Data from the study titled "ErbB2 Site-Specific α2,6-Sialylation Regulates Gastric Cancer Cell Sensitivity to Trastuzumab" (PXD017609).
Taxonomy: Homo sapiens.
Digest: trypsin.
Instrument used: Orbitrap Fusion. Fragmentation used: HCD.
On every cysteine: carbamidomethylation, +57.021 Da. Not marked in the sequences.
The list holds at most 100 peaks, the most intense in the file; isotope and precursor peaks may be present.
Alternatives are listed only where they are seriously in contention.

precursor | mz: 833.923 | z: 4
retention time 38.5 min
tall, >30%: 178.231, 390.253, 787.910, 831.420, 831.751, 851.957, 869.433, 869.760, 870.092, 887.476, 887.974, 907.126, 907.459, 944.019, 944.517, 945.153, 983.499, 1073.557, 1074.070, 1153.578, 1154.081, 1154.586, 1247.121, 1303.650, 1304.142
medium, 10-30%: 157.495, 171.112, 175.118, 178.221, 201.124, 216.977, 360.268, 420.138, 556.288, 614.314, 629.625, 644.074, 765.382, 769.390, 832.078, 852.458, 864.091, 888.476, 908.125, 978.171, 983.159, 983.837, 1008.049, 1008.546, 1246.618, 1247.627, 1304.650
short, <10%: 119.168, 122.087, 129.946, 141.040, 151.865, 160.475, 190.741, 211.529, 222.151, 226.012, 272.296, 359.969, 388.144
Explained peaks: y1 +R (175.118); y6 2+ (390.253); y13 2+ (787.910); y14 2+ +K (851.957); y15 2+ +A (887.476); y16 2+ +I (944.019); y17 2+ +Q (1008.049); y18 2+ +M (1073.557); y19 2+ +C (1153.578); y19 3+ (769.390); y20 2+ +W (1246.618); y20 3+ (831.420); y21 2+ +N (1303.650); y21 3+ (869.433); y22 3+ +L (907.126); y24 3+ +DL (983.159); b2 +LG (171.112); b6 (614.314); GSQD internal (388.144); CMQ internal (420.138); y20 3+ isotope (831.751); y20 3+ 2nd isotope (832.078); y14 2+ isotope (852.458); y21 3+ isotope (869.760); y21 3+ 2nd isotope (870.092); y15 2+ isotope (887.974); y15 2+ 2nd isotope (888.476); y22 3+ isotope (907.459); y16 2+ isotope (944.517); y24 3+ isotope (983.499); y24 3+ 2nd isotope (983.837); y17 2+ isotope (1008.546); y19 2+ isotope (1154.081); y19 2+ 2nd isotope (1154.586); y20 2+ isotope (1247.121); y20 2+ 2nd isotope (1247.627); y21 2+ isotope (1304.142); y21 2+ 2nd isotope (1304.650)
Proposed peptide: LGSQDLLNWCMQIAKGMSYLEDVRLVHR
ID confidence: 99%
Mods: only the fixed ones; Elemental formula: C145H234N42O42S3; Explained intensity: 79%; Bond coverage: 14 of 27; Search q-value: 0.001; Protein's organism: Homo sapiens; Order not fixed by the main ion series: L1-G2, S3-Q4, D5-L6, G16-D22, V23-H27